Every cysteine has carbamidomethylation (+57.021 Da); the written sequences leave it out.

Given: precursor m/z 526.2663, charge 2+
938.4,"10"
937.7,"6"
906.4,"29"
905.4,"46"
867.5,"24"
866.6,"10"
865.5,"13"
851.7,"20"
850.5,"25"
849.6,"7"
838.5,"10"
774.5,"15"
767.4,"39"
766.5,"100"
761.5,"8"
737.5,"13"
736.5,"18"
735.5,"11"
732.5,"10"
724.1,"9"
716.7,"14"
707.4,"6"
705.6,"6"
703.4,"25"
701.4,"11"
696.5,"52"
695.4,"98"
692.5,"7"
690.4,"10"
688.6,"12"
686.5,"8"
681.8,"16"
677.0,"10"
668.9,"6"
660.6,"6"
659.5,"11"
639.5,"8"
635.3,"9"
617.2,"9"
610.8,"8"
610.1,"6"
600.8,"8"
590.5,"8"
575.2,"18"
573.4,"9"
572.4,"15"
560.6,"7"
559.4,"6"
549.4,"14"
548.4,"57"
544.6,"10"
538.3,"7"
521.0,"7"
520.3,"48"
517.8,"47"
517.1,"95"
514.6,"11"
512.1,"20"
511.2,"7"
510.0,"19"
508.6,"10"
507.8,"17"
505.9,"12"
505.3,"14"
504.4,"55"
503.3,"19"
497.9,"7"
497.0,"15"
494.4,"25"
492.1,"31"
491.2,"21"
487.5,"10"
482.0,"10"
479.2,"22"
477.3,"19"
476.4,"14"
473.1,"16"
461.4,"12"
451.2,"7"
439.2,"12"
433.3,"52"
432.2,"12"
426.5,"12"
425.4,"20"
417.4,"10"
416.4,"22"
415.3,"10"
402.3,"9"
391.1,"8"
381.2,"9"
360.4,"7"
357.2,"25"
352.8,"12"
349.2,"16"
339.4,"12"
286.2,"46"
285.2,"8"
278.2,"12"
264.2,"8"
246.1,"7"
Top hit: ADVAFAQAMK
Match confidence: 0.99
Elemental formula: C46H74N12O14S
Intensity explained: 45%
Bond coverage: 8 of 9
Observed mass: 1050.518 Da
Annotated peaks: 278.2: y_2; 286.2: b_3; 349.2: y_3; 357.2: b_4; 433.3: y_8^2+; 477.3: y_4; 504.4: b_5; 505.3: b_5 M+1; 517.1: p-18^2+; 548.4: y_5; 549.4: y_5 M+1; 695.4: y_6; 696.5: y_6 M+1; 703.4: b_7; 766.5: y_7; 767.4: y_7 M+1; 774.5: b_8; 865.5: y_8; 905.4: b_9; 906.4: b_9 M+1

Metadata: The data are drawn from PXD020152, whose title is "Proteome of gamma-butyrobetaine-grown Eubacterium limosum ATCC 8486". Sample source (organism): Eubacterium limosum. Sample details: strain: ATCC 8486; genome: CP019962.1; material: cells; treatment: gamma-butyrobetaine as growth substrate; dose: 50 mM; medium: defined anaerobic low salt medium. Protein digestion was performed with trypsin. MS instrument: Orbitrap Fusion. Fragment tolerance: 0.5 m/z.